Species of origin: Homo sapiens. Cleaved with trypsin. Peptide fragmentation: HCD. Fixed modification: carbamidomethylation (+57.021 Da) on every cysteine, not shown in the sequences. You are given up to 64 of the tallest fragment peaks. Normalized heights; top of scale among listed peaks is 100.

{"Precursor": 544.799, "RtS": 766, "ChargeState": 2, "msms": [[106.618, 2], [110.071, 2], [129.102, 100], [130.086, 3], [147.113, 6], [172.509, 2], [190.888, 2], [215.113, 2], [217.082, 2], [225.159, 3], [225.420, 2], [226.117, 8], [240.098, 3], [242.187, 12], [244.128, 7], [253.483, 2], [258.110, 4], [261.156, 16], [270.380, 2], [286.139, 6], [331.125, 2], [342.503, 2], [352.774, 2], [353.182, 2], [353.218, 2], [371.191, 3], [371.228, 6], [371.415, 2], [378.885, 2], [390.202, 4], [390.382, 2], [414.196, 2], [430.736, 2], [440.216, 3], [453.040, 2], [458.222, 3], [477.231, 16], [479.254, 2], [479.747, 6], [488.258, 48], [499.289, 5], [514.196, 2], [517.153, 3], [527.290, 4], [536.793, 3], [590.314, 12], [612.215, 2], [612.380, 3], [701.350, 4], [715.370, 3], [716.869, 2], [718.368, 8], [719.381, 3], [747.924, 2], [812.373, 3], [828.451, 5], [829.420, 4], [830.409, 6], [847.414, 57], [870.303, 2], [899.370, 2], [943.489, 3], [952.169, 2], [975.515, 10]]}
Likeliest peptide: IKEQISENK
Probability correct: 0.99
PTMs: none
Protein match: Dystonin (DST, Q03001)
Protein positions: 6081-6089
Precursor neutral mass: 1087.583 Da
Order not fixed by the main ion series: none
Fragment annotation: 129.10 y1-H2O | 130.09 y1-NH3 | 147.11 y1 | 217.08 int SE | 225.16 b2-NH3 | 240.10 int EQ-H2O | 242.19 b2 | 244.13 y2-NH3 | 258.11 int EQ | 261.16 y2 | 331.13 int SEN | 353.18 int EQI-H2O | 353.22 b3-H2O | 371.19 int EQI | 371.23 b3 | 390.20 y3 | 458.22 int EQIS | 477.23 y4 | 479.25 y8-H2O++ | 479.75 y8-NH3++ | 488.26 y8++ | 499.29 b4 | 590.31 y5 | 612.38 b5 | 701.35 y6-NH3 | 718.37 y6 | 828.45 b7 | 829.42 y7-H2O | 847.41 y7 | 975.52 y8